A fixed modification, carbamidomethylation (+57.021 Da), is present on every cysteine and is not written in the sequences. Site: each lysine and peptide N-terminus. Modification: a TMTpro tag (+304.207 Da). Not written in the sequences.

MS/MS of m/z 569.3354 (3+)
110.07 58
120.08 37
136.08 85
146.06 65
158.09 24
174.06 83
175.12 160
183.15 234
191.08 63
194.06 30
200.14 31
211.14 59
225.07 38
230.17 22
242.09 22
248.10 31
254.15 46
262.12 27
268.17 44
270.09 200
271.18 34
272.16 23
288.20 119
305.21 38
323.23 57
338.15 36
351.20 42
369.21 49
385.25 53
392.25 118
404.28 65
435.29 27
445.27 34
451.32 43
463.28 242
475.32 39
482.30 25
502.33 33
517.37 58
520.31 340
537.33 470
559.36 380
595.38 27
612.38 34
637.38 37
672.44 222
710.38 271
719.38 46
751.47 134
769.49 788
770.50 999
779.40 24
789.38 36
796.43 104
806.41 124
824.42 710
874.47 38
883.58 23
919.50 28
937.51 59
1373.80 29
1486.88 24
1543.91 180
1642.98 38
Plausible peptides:
- SAGW[+3.9949]NIPIGTLLR	90%
Modifications: oxidation to kynurenine on W4
Intensity explained: 58%
Cleavages seen: 11 of 12
Order not fixed by the main ion series: T10-L11
Fragment assignments: 175.12: y1; 288.20: y2; 502.33: y4; 559.36: y5; 672.44: y6; 769.49: y7; 385.25: y7^2+; 392.25: b1; 463.28: b2; 520.31: b3; 710.38: b4; 824.42: b5; 937.51: b6; 158.09: y1-17; 271.18: y2-17; 445.27: b2-18; 806.41: b5-18; 919.50: b6-18; 435.29: a2; 796.43: a5; 183.15: internal IP-28; 211.14: internal IP; 248.10: internal GW[+3.9949]; 254.15: internal IGT-18; 268.17: internal PIG; 272.16: internal IGT; 369.21: internal PIGT; 482.30: internal PIGTL; 595.38: internal PIGTLL; 305.21: cleaved tag

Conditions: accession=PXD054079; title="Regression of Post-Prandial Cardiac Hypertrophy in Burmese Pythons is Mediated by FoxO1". This sample is of Python bivittatus origin. Conditions of this sample: material: heart ventricle tissue; mixed: pooled feeding timepoints (TMT multiplex). The peptides come from proteins digested with trypsin. MS used: Q Exactive HF-X. Multiply charged fragments may be listed at their singly charged m/z, since the data were charge-deconvoluted.